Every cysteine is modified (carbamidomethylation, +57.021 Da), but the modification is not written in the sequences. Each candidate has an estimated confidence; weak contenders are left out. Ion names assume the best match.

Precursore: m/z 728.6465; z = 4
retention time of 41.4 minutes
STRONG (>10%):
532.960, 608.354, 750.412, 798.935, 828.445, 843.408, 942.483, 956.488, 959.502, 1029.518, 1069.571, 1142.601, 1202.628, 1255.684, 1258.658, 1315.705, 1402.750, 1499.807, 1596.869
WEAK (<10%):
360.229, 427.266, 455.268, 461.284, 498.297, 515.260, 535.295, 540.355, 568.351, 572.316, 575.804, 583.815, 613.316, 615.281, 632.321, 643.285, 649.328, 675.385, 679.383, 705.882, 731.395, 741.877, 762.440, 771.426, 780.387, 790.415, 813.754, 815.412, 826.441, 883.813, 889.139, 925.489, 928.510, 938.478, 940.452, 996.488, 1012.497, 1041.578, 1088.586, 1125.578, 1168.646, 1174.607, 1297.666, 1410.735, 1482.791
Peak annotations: 798.935 = y14(2+) | 1029.518 = y9 | 1142.601 = y10 | 1499.807 = y13 | 1596.869 = y14 | 1255.684 = y11 | 1315.705 = b11 | 1202.628 = b10 | 942.483 = y8 | 750.412 = y13(2+) | 828.445 = y7 | 1402.750 = y12 | 532.960 = y14(3+) | 608.354 = y5 | 889.139 = y23(3+) | 461.284 = y4 | 1482.791 = y13-17 | 790.415 = y14-17(2+) | 1012.497 = y9-17 | 1125.578 = y10-17 | 455.268 = internal LPPF | 360.229 = b3 | 568.351 = internal PPFIL | 515.260 = y9(2+) | 1088.586 = b9 | 771.426 = y6 | 813.754 = y21(3+)
Top candidate: FVLITVHDYNLPPFILSNGYFTGKR (99%)
PTMs: none; Mass error: +4.7 ppm; Bond coverage: 16 of 24; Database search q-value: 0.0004; Measured neutral mass: 2910.557 Da; Residues the ladder does not order: F1-V2, T5-Y9, T22-R25

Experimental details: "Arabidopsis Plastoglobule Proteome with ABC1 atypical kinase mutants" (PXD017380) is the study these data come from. Source species: Arabidopsis thaliana. The peptides result from digestion with trypsin. Which instrument? Q Exactive.